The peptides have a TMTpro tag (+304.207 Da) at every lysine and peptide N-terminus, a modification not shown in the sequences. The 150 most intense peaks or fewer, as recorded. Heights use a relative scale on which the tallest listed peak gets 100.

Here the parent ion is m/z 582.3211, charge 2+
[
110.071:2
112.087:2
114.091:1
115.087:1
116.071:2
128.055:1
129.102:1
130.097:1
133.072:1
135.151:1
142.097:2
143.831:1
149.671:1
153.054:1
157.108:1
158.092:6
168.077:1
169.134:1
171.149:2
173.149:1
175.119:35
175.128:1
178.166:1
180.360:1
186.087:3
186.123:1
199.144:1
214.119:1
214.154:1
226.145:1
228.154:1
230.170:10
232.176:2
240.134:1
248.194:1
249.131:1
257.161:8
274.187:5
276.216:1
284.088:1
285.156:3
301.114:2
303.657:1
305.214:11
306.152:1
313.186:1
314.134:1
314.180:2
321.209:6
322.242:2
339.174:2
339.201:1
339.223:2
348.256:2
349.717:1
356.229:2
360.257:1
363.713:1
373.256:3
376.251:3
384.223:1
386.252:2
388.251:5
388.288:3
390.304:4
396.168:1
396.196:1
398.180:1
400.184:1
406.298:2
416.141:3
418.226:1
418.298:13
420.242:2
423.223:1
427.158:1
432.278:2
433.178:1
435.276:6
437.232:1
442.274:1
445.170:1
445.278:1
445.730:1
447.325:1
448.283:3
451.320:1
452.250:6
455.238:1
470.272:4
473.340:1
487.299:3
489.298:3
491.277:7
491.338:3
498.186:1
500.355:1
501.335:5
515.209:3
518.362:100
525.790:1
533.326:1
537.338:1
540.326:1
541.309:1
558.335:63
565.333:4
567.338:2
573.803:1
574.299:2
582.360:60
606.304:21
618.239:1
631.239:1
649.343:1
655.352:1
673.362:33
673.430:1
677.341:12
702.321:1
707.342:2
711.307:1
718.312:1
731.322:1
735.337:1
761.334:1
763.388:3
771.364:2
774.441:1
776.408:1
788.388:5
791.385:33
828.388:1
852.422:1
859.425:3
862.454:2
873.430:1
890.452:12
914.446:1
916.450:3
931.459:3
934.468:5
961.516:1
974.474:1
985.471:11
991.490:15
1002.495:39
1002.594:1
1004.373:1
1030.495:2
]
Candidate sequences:
  ADDANVVR 0.99
Matched intensity: 43% | Bond coverage: 7 of 7 | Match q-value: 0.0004 | Protein: Collagen alpha-1(I) chain (Col1a1, P11087) | Species: Mus musculus | Measured neutral mass: 1162.628 Da | Residues the ladder does not order: none
Fragment annotation:
m/z 112.09: Imm-R-NH3
m/z 135.15: reporter ion
m/z 157.11: y1-H2O+
m/z 158.09: y1-NH3+
m/z 171.15: VV-CO internal
m/z 175.12: y1+
m/z 186.09: AN internal
m/z 186.12: NV-CO internal
m/z 199.14: VV internal
m/z 214.12: NV internal
m/z 257.16: y2-NH3+
m/z 274.19: y2+
m/z 285.16: ANV internal
m/z 301.11: DAN internal
m/z 305.21: whole tag
m/z 313.19: NVV internal
m/z 348.26: a1+
m/z 356.23: y3-NH3+
m/z 373.26: y3+
m/z 376.25: b1+
m/z 384.22: ANVV internal
m/z 400.18: DANV internal
m/z 416.14: DDAN internal
m/z 470.27: y4-NH3+
m/z 487.30: y4+
m/z 491.28: b2+
m/z 541.31: y5-NH3+
m/z 558.34: y5+
m/z 573.80: precursor-NH3++
m/z 606.30: b3+
m/z 649.34: a4+
m/z 655.35: y6-H2O+
m/z 673.36: y6+
m/z 677.34: b4+
m/z 763.39: a5+
m/z 771.36: y7-NH3+
m/z 788.39: y7+
m/z 791.39: b5+
m/z 862.45: a6+
m/z 873.43: b6-NH3+
m/z 890.45: b6+

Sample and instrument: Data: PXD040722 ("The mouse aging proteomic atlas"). Sample source (organism): Mus musculus. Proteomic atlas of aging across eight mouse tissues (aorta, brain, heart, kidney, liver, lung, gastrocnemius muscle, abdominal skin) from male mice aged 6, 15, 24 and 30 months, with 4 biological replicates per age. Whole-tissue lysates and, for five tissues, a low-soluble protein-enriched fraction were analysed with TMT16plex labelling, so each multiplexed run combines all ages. Sample conditions: strain: C57BL/6J; genotype: wild type; mixed in run: ages 6, 15, 24 and 30 months. Proteolytic enzyme: trypsin. The data come from Orbitrap Fusion Lumos.